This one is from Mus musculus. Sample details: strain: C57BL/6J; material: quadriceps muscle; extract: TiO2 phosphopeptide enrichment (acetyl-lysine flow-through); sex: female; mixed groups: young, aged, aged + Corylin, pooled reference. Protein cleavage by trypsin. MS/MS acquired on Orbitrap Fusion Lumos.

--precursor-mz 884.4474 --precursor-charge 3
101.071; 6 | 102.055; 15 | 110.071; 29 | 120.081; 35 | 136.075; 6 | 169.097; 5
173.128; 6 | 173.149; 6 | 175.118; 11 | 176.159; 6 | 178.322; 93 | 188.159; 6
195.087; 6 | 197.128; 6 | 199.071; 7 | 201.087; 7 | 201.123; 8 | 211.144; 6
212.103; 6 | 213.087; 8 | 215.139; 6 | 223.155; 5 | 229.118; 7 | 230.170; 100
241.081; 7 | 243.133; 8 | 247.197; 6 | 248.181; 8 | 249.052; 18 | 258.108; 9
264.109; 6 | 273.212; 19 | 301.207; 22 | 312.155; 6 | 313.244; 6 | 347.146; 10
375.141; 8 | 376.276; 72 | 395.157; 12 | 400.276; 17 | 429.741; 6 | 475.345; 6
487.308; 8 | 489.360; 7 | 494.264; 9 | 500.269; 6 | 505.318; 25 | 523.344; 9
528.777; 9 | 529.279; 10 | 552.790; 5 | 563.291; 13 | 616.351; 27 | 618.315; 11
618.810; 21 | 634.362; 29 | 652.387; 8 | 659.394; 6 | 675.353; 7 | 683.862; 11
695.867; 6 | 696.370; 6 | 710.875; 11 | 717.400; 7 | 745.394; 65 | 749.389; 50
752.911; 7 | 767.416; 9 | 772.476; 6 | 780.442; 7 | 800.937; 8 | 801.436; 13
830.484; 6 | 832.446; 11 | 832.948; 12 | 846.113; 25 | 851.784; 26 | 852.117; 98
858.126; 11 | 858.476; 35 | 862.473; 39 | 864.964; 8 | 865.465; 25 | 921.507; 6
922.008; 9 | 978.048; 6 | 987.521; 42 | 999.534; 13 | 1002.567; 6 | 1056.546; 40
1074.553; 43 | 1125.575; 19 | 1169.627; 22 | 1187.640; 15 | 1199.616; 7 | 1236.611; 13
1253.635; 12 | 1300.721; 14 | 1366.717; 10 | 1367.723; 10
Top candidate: [TMT6plex]-AVSEEIESILQS[Phospho]GHLDEEK[TMT6plex]
Reliability: 99%
Alternatives: none
Formula: C105[13C]8H186N25[15N]2O43P
Bonds covered: 17 of 18
Protein match: Secernin-3 (Scrn3, Q3TMH2)
Residues: 378-396
Neutral mass: 2650.320 Da
Residues whose order the peaks leave open: Q11-S12
Peak annotations: 101.07 (Imm-Q), 102.06 (Imm-E), 110.07 (Imm-H), 173.13 (int. SI-CO), 195.09 (int. GH), 201.12 (int. SI), 215.14 (int. EI-CO), 229.12 (int. LD), 230.17 (whole tag), 243.13 (int. EI), 273.21 (a1), 301.21 (b1), 376.28 (y1), 400.28 (b2), 487.31 (b3), 500.27 (y6++), 505.32 (y2), 528.78 (y7++), 529.28 (y7++ isotope), 563.29 (y8-H3PO4++), 616.35 (b4), 634.36 (y3), 683.86 (y10-H3PO4++), 717.40 (a5), 745.39 (b5), 749.39 (y4), 830.48 (a6), 851.78 (parent-H3PO4+++), 858.48 (b6), 862.47 (y5), 987.52 (b7), 999.53 (y6), 1056.55 (y7), 1074.55 (b8), 1125.58 (y8-H3PO4), 1169.63 (b9-H2O), 1187.64 (b9), 1253.64 (y9-H3PO4), 1300.72 (b10), 1366.72 (y10-H3PO4), 1367.72 (y10-H3PO4 isotope)